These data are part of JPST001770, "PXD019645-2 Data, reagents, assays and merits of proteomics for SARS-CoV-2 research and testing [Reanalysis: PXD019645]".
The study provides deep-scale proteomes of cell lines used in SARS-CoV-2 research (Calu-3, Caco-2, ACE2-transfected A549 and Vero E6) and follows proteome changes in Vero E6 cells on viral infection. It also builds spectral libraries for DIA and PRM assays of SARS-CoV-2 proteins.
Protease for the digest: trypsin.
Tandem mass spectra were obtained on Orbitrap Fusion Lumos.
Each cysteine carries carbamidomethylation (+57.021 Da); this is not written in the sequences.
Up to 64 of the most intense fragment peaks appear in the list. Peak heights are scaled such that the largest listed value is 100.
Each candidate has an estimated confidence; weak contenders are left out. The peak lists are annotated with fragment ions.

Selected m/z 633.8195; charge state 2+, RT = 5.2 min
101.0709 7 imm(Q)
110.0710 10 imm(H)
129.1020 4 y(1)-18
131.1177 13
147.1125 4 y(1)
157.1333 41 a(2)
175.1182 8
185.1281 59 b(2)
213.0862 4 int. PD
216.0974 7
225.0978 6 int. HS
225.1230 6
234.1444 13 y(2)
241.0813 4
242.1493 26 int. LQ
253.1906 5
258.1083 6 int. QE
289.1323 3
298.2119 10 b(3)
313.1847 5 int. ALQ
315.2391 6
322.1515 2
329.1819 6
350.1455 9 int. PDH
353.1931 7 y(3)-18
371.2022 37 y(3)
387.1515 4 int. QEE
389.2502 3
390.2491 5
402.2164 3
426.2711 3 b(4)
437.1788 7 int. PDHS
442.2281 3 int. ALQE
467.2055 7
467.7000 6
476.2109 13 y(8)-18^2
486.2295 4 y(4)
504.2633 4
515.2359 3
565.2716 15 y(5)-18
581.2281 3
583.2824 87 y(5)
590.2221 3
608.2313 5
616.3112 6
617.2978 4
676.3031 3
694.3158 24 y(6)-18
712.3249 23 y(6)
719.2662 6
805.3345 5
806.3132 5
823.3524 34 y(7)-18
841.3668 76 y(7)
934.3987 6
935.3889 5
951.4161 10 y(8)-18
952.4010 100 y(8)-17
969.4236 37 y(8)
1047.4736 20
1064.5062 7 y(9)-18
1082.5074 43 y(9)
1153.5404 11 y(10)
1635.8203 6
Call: LALQEEPDHSK [firm]
Modifications: none; Calculated monoisotopic mass: 1265.6252 Da; Error: -0.6 ppm; Intensity explained: 82%; Backbone bonds with an ion: 10 of 10; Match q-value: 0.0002; Observed mass: 1265.624 Da